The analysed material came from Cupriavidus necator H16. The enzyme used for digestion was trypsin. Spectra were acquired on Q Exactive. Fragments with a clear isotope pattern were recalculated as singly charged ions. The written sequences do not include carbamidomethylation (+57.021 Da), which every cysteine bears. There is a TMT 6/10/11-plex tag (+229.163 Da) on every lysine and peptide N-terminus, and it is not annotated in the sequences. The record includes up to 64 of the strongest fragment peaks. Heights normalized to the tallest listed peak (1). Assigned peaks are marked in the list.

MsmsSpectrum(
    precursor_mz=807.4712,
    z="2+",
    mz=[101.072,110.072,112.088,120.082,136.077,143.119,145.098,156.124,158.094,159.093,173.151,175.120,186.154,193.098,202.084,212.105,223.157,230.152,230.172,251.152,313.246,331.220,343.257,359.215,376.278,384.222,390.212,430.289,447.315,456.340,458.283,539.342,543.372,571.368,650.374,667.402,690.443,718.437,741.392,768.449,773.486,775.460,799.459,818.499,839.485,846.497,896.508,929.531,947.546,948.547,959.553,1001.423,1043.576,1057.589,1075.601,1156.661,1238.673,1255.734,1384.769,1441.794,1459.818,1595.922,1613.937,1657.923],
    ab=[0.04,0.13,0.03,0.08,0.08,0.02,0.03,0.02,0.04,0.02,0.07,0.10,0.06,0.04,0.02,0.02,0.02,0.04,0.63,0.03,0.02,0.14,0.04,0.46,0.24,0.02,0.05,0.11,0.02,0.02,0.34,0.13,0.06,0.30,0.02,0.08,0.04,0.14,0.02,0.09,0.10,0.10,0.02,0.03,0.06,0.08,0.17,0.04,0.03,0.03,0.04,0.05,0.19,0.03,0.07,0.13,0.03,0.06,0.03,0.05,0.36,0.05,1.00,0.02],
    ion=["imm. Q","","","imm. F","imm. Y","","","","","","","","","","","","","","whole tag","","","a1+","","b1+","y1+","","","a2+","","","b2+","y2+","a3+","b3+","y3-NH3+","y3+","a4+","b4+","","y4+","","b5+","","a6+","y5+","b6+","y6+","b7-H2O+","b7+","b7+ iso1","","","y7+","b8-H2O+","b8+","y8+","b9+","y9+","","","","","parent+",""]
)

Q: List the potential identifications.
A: EVLFGATQYK, 99%

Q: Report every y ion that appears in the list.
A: y1, y2, y3, y4, y5, y6, y7, y8 and y9.

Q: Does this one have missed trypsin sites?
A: Missed cleavages: none.

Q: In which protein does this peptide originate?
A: Glutathione S-transferase (H16_A1090, Q0KCP0), residues 219 to 228.

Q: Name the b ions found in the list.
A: b1, b2, b3, b4, b5, b6, b7, b8 and b9.